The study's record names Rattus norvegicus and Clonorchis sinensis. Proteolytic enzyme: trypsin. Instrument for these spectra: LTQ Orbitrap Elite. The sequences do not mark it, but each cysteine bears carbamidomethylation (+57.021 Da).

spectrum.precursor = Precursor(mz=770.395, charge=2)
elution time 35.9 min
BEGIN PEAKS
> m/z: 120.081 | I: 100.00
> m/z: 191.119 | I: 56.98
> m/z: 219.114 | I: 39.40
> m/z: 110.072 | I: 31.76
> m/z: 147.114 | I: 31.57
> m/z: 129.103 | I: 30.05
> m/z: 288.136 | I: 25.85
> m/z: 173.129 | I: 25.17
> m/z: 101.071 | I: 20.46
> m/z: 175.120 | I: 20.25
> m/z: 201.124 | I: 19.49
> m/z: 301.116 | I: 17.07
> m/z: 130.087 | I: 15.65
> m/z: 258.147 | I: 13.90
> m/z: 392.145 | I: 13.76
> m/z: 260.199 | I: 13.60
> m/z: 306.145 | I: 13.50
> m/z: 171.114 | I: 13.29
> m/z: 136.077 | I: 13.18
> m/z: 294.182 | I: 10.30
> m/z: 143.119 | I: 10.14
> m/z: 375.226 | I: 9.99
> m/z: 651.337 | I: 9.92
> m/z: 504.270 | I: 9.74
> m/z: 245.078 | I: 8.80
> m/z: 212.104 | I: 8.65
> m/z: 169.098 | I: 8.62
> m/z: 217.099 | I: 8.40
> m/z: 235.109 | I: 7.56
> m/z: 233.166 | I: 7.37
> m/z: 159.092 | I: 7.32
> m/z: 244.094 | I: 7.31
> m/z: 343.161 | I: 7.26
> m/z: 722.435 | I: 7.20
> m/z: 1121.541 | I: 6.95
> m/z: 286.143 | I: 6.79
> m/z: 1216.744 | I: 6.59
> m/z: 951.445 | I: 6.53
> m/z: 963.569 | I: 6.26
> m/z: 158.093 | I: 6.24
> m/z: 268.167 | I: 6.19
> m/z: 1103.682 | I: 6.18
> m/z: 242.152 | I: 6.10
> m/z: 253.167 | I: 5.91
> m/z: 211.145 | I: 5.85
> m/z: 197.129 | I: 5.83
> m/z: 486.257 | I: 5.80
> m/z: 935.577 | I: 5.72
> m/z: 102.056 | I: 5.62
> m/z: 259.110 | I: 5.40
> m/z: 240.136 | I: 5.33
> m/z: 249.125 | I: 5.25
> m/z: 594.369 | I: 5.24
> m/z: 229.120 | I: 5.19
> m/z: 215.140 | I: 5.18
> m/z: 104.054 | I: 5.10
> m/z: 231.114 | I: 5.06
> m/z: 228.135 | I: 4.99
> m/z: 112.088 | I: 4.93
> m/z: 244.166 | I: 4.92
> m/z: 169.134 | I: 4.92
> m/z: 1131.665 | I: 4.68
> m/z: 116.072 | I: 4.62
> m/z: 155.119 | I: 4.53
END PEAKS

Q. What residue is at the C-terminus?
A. That is lysine (K).

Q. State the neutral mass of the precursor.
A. Subtract 1.00728 from the m/z and multiply the result by 2: 1538.775 Da.

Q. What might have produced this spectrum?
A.
1) AFSLGLGDQFEDIK: 99%

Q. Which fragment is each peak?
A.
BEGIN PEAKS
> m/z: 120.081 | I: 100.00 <imm(F)>
> m/z: 191.119 | I: 56.98 <a2>
> m/z: 219.114 | I: 39.40 <b2>
> m/z: 110.072 | I: 31.76 <unassigned>
> m/z: 147.114 | I: 31.57 <y1>
> m/z: 129.103 | I: 30.05 <y1-H2O>
> m/z: 288.136 | I: 25.85 <b3-H2O>
> m/z: 173.129 | I: 25.17 <internal SL-CO>
> m/z: 101.071 | I: 20.46 <imm(Q)>
> m/z: 175.120 | I: 20.25 <unassigned>
> m/z: 201.124 | I: 19.49 <internal SL>
> m/z: 301.116 | I: 17.07 <internal GDQ>
> m/z: 130.087 | I: 15.65 <y1-NH3>
> m/z: 258.147 | I: 13.90 <internal SLG>
> m/z: 392.145 | I: 13.76 <internal FED>
> m/z: 260.199 | I: 13.60 <y2>
> m/z: 306.145 | I: 13.50 <b3>
> m/z: 171.114 | I: 13.29 <internal LG>
> m/z: 136.077 | I: 13.18 <unassigned>
> m/z: 294.182 | I: 10.30 <unassigned>
> m/z: 143.119 | I: 10.14 <internal LG-CO>
> m/z: 375.226 | I: 9.99 <y3>
> m/z: 651.337 | I: 9.92 <y5>
> m/z: 504.270 | I: 9.74 <y4>
> m/z: 245.078 | I: 8.80 <internal ED>
> m/z: 212.104 | I: 8.65 <unassigned>
> m/z: 169.098 | I: 8.62 <unassigned>
> m/z: 217.099 | I: 8.40 <internal FS-H2O>
> m/z: 235.109 | I: 7.56 <internal FS>
> m/z: 233.166 | I: 7.37 <unassigned>
> m/z: 159.092 | I: 7.32 <unassigned>
> m/z: 244.094 | I: 7.31 <internal DQ>
> m/z: 343.161 | I: 7.26 <internal GLGD>
> m/z: 722.435 | I: 7.20 <unassigned>
> m/z: 1121.541 | I: 6.95 <y10>
> m/z: 286.143 | I: 6.79 <internal LGD>
> m/z: 1216.744 | I: 6.59 <unassigned>
> m/z: 951.445 | I: 6.53 <y8>
> m/z: 963.569 | I: 6.26 <unassigned>
> m/z: 158.093 | I: 6.24 <unassigned>
> m/z: 268.167 | I: 6.19 <unassigned>
> m/z: 1103.682 | I: 6.18 <unassigned>
> m/z: 242.152 | I: 6.10 <unassigned>
> m/z: 253.167 | I: 5.91 <unassigned>
> m/z: 211.145 | I: 5.85 <unassigned>
> m/z: 197.129 | I: 5.83 <unassigned>
> m/z: 486.257 | I: 5.80 <y4-H2O>
> m/z: 935.577 | I: 5.72 <unassigned>
> m/z: 102.056 | I: 5.62 <imm(E)>
> m/z: 259.110 | I: 5.40 <unassigned>
> m/z: 240.136 | I: 5.33 <internal SLG-H2O>
> m/z: 249.125 | I: 5.25 <unassigned>
> m/z: 594.369 | I: 5.24 <unassigned>
> m/z: 229.120 | I: 5.19 <internal DI>
> m/z: 215.140 | I: 5.18 <unassigned>
> m/z: 104.054 | I: 5.10 <unassigned>
> m/z: 231.114 | I: 5.06 <unassigned>
> m/z: 228.135 | I: 4.99 <internal GLG>
> m/z: 112.088 | I: 4.93 <unassigned>
> m/z: 244.166 | I: 4.92 <unassigned>
> m/z: 169.134 | I: 4.92 <unassigned>
> m/z: 1131.665 | I: 4.68 <unassigned>
> m/z: 116.072 | I: 4.62 <unassigned>
> m/z: 155.119 | I: 4.53 <unassigned>
END PEAKS

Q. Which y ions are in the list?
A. y1, y2, y3, y4, y5, y8 and y10.

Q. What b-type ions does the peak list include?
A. b2 and b3.

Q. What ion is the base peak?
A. What appears at m/z 120.081 is imm(F), namely the immonium ion of phenylalanine.